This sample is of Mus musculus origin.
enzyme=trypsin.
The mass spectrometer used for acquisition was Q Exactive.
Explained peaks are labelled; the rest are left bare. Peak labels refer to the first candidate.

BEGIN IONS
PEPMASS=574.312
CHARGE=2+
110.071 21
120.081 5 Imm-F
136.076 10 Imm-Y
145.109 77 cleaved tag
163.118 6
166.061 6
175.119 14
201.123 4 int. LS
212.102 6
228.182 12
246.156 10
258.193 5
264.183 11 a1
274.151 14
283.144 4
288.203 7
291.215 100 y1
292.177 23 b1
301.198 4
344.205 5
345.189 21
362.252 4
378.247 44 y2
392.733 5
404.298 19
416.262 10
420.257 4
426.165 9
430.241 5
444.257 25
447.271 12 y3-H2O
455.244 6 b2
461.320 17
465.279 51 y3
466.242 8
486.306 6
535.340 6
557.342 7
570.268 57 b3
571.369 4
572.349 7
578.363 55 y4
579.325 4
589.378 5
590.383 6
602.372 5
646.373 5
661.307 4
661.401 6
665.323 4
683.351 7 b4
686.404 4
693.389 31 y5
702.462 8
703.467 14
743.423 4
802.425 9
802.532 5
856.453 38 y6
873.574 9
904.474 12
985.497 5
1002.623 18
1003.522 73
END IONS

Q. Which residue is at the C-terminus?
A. Lysine, K.

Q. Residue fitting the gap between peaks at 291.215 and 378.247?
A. Subtraction gives 87.032, which matches the residue mass of serine (S) (87.032).

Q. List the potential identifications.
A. [iTRAQ4plex]-FYDLSSK[iTRAQ4plex]
Confidence: very strong
Alternatives: none in contention

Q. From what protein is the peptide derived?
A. 26S proteasome non-ATPase regulatory subunit 13 (Psmd13, Q9WVJ2), residues 155 to 161.

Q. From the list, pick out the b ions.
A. b1, b2, b3 and b4.